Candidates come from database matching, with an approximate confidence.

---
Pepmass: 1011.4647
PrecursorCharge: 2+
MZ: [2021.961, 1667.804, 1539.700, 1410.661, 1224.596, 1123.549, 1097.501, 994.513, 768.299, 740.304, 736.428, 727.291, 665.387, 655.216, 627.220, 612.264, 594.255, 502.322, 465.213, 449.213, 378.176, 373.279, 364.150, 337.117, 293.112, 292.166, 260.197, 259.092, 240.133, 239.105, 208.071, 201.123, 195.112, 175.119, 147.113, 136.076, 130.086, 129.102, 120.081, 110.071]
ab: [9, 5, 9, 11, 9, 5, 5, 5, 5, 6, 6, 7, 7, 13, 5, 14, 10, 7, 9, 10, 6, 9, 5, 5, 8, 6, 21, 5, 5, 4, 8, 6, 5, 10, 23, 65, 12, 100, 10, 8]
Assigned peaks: 147.113 = y1 +K, 260.197 = y2 +L, 373.279 = y3 +I, 502.322 = y4 +E, 665.387 = y5 +Y, 736.428 = y6 +A, 994.513 = y8 +EE, 1123.549 = y9 +E, 1224.596 = y10 +T, 1410.661 = y12 +DA, 1539.700 = y13 +E, 1667.804 = y14 +K, 612.264 = b4, 727.291 = b5 +D, 129.102 = y1-H2O, 130.086 = y1-NH3, 337.117 = b2-H2O, 465.213 = b3-H2O, 594.255 = b4-H2O, 259.092 = int. EE, 292.166 = int. YK, 293.112 = int. YE, 364.150 = int. EAY, 136.076 = Imm-Y
Ranking: {"(fo)-YYKEDATEEEAYEILK": "probable, 85%"}
Modified residues: formylation on the N-terminus
Chemical formula: C91H132N18O34
Calculated monoisotopic mass: 2020.9153 Da
Intensity explained: 76%
Cleavages seen: 13 of 15
From protein: Proteasome subunit beta (LOC118281880, A0A2H1VJ26)
Observed mass: 2020.915 Da

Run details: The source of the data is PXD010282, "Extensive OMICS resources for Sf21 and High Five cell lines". The study's record names Spodoptera frugiperda and Trichoplusia ni. Experimental condition: strain: Sf21; material: cells; extract: tryptic peptides, high pH reversed-phase prefractionated; method: MaxQuant Andromeda peak list, HCD FTMS. Protease used: trypsin. Fragment m/z values are singly charged equivalents where a charge could be assigned, and as recorded otherwise.